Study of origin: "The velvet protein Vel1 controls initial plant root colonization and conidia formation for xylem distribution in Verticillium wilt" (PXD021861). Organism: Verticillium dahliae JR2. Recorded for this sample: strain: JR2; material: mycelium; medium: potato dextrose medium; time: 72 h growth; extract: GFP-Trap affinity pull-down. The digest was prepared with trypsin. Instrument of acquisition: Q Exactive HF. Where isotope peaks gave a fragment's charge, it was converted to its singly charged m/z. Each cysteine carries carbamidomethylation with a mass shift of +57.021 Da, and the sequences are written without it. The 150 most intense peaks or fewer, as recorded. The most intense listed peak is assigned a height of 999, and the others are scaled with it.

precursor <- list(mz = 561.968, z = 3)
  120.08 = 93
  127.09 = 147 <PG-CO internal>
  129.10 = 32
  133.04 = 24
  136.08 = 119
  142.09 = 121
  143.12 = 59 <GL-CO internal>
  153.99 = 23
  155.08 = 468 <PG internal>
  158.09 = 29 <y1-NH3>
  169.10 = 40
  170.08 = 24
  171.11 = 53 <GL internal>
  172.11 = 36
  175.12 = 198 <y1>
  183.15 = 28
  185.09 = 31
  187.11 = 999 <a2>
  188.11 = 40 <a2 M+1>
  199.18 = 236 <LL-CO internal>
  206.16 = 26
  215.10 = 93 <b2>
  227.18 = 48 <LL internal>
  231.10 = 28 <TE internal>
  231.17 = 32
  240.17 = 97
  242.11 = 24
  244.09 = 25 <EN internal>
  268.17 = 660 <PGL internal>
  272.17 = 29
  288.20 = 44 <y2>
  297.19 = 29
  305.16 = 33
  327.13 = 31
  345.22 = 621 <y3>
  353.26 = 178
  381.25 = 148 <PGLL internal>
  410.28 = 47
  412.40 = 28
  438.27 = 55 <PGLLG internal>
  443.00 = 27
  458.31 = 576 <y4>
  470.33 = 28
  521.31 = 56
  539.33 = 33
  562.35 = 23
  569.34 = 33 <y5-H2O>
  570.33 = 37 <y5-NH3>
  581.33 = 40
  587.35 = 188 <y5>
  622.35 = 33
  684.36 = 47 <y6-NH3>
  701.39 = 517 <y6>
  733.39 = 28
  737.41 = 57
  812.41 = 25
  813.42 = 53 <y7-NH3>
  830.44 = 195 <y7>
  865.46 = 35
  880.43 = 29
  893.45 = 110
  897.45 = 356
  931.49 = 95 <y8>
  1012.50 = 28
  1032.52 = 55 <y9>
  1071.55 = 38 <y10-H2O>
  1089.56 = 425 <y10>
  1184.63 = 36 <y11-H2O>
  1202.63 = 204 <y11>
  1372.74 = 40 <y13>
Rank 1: DVPGLLGTTENELGIR
Chance of being right: 99%
PTMs: none; Share of listed intensity explained: 76%; Order not fixed by the main ion series: D1-V2, G4-L5